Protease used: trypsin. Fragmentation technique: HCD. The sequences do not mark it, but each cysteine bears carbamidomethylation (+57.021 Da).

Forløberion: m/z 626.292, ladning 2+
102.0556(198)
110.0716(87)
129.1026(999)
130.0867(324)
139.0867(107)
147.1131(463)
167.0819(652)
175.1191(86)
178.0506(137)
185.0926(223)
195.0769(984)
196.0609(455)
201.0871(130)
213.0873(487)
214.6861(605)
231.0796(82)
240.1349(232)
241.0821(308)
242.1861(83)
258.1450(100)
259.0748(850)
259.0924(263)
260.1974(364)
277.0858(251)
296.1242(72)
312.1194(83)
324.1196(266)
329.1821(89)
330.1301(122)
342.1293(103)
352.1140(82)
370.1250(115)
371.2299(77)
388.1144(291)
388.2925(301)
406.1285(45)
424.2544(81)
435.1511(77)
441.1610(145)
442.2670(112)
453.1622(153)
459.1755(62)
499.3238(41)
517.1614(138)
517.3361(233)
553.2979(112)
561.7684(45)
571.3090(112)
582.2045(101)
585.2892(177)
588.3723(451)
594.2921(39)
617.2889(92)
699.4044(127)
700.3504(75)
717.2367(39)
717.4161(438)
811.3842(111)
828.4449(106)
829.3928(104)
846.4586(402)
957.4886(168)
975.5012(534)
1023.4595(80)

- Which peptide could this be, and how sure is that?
  1. EM(+15.99)EEEAEKLK | near certain

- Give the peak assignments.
  129.1026: y1-H2O+; 259.0748: b2-H2O+; 975.5012: y8+; 213.0873: b2-CH4SO+; 147.1131: y1+; 588.3723: y5+; 717.4161: y6+; 846.4586: y7+; 260.1974: y2+; 130.0867: y1-NH3+; 241.0821: EE-H2O internal; 388.2925: y3+; 388.1144: b3-H2O+; 259.0924: EE internal; 277.0858: b2+; 517.3361: y4+; 240.1349: EK-H2O internal; 102.0556: a1+; 957.4886: y8-H2O+; 517.1614: b4-H2O+; 201.0871: EA internal; 699.4044: y6-H2O+; 330.1301: EEA internal; 442.2670: AEKL internal; 828.4449: y7-H2O+; 342.1293: b3-CH4SO+; 258.1450: EK internal; 617.2889: precursor-H2O++; 329.1821: AEK internal; 312.1194: EEA-H2O internal; 242.1861: y2-H2O+; 371.2299: EKL internal; 459.1755: EEEA internal; 561.7684: y9++; 406.1285: b3+; 499.3238: y4-H2O+; 594.2921: precursor-CH4SO++; 717.2367: b6-H2O+

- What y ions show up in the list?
  y1, y2, y3, y4, y5, y6, y7, y8 and y9.